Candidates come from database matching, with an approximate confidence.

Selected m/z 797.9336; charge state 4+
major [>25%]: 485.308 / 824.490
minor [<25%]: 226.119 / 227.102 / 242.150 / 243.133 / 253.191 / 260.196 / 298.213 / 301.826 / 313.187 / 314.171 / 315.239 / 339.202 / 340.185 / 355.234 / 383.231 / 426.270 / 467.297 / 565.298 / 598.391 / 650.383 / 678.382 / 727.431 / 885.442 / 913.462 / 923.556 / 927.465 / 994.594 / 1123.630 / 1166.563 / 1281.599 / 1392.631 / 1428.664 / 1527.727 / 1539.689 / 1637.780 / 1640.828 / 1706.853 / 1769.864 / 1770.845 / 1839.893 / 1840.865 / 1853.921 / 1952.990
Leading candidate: ALLQPTTSLDDLHSVDFVIEAVPEIPQLK [strong]
Modifications: none | Elemental formula: C145H234N34O46 | Intensity explained: 74% | Bond coverage: 13 of 28 | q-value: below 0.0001 | Order not fixed by the main ion series: A1-L3, P5-D16, P26-Q27, L28-K29
Annotated peaks: 226.12 -> int. QP, 227.10 -> int. PE, 242.15 -> int. LQ, 243.13 -> int. IE, 260.20 -> y_2, 298.21 -> b_3, 314.17 -> int. IEA, 339.20 -> int. LQP, 340.19 -> int. PEI, 355.23 -> int. LLQ, 426.27 -> b_4, 467.30 -> y_4-H2O, 485.31 -> y_4, 565.30 -> int. PEIPQ, 598.39 -> y_5, 678.38 -> int. PEIPQL, 727.43 -> y_6, 824.49 -> y_7, 923.56 -> y_8, 927.47 -> b_17(2+), 994.59 -> y_9, 1123.63 -> y_10, 1706.85 -> b_16, 1853.92 -> b_17, 1952.99 -> b_18

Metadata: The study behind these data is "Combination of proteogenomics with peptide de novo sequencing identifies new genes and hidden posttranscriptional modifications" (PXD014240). The analysed material came from Sordaria macrospora. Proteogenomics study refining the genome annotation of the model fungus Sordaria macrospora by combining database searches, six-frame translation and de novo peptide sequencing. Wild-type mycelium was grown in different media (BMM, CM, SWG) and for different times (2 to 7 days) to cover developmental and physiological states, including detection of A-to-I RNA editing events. Sample details: strain: R19027 (wild type); genotype: wild type; genome: PRJNA391581; material: mycelium; time: 7 days; medium: BMM liquid medium; method: trypsin digestion, pH 8. Cleaved with trypsin.